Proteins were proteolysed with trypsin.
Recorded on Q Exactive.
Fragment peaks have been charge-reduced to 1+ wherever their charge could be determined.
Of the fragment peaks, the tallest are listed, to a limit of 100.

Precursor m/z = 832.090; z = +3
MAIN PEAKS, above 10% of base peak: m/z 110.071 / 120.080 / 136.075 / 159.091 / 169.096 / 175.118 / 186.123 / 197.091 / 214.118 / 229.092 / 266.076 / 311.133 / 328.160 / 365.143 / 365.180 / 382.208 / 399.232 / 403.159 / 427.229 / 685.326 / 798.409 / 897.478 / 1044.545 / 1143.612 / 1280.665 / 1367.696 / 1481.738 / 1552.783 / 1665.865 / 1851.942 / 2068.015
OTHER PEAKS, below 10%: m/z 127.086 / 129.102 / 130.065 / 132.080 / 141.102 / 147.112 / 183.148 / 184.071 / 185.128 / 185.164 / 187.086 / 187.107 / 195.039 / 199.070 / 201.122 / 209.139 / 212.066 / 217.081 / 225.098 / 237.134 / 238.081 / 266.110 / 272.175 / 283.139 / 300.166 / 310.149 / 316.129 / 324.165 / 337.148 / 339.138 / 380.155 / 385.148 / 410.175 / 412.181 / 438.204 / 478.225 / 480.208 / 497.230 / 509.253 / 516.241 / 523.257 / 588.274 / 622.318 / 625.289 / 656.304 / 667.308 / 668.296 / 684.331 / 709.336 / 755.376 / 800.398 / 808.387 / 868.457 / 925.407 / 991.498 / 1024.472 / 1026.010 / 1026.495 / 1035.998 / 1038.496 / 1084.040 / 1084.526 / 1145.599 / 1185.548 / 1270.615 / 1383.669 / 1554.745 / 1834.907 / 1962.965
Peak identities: 175.12 (y1 +R), 588.27 (y4 +SYY), 685.33 (y5 +P), 798.41 (y6 +L), 897.48 (y7 +V), 1044.55 (y8 +F), 1143.61 (y9 +V), 1280.67 (y10 +H), 1367.70 (y11 +S), 1481.74 (y12 +N), 1552.78 (y13 +A), 1665.87 (y14 +I), 1851.94 (y15 +W), 2068.02 (y17 +SE), 1084.04 (y18 2+ +V), 214.12 (b2 +VN), 328.16 (b3 +N), 427.23 (b4 +V), 668.30 (y5-NH3), 1834.91 (y15-NH3), 1962.97 (y16-H2O), 197.09 (b2-NH3), 310.15 (b3-H2O), 311.13 (b3-NH3), 497.23 (b5-NH3), 625.29 (b6-H2O), 186.12 (a2), 300.17 (a3), 399.23 (a4), 169.10 (int. VS-H2O), 185.13 (int. IA), 187.11 (int. VS), 199.07 (int. SE-H2O), 209.14 (int. HV-CO), 217.08 (int. SE), 225.10 (int. SH), 229.09 (int. NN), 237.13 (int. HV), 316.13 (int. EW), 324.17 (int. SHV), 339.14 (int. NSH), 385.15 (int. SEW-H2O), 403.16 (int. SEW), 410.18 (int. ANSH), 438.20 (int. NSHV), 516.24 (int. SEWI), 110.07 (imm. H), 120.08 (imm. F), 136.08 (imm. Y), 159.09 (imm. W)
Likeliest peptide: VNNVSEWIANSHVFVLPSYYR
Confidence: 99%
Molecular formula: C116H168N30O32; Calculated monoisotopic mass: 2493.2441 Da; Peptide ends: one end was not made by the enzyme; Residues whose order the peaks leave open: V1-N2, S5-E6, S18-Y20